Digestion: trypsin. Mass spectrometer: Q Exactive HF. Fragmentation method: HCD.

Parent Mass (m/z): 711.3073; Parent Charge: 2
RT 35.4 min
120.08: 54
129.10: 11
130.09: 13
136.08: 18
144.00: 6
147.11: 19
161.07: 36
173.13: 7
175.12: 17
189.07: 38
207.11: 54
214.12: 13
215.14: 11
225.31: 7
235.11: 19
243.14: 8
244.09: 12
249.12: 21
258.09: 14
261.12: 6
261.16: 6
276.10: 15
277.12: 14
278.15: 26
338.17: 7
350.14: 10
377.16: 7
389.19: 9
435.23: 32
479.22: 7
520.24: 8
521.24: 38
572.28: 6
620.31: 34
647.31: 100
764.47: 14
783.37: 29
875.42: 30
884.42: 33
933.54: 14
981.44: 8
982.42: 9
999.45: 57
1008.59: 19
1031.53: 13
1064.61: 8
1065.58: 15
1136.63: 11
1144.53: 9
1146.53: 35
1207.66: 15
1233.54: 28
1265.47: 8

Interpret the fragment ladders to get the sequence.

With m/z 711.3073 and charge 2+, the precursor has a neutral mass of 1420.600 Da.

Here is the y series, read from the C-terminus and starting from water plus a proton (19.018):
y1 147.11: +128.09 = K
y2 278.15: +131.04 = M
y4 521.24: +243.09 = perhaps D + Q, or E + N, or G + W (order unknown)
y5 620.31: +99.07 = V
y6 783.37: +163.06 = Y
y7 884.42: +101.05 = T
y8 999.45: +115.03 = D
y9 1146.53: +147.08 = F
Mass difference, last y ion to MH+: 275.08 = perhaps C(+57.02) + D, or M(+15.99) + Q (order unknown)

b ladder, read from the N-terminal end, beginning with a proton (1.007):
b2 189.07: +188.06 = perhaps G + M, or S + T (order unknown)
b3 276.10: +87.03 = S

From these steps alone: [188.06]SFDTYV[243.09]MK.

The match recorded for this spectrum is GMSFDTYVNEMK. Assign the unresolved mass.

188.06 Da is GM, whose residues add up to 188.062.
243.09 Da is NE, whose residues add up to 243.086.
Whole peptide: calculated 1420.600 Da, measured 1420.600.

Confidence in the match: very strong
Matched peaks: 120.08 = imm F, 129.10 = y1-H2O, 130.09 = y1-NH3, 136.08 = imm Y, 147.11 = y1, 161.07 = a2, 189.07 = b2, 207.11 = internal-SF-CO, 214.12 = internal-VN, 235.11 = internal-SF, 244.09 = internal-NE, 258.09 = b3-H2O, 261.12 = y2-NH3, 276.10 = b3, 278.15 = y2, 350.14 = internal-SFD, 389.19 = y3-H2O, 521.24 = y4, 620.31 = y5, 783.37 = y6, 884.42 = y7, 981.44 = y8-H2O, 982.42 = y8-NH3, 999.45 = y8, 1146.53 = y9, 1233.54 = y10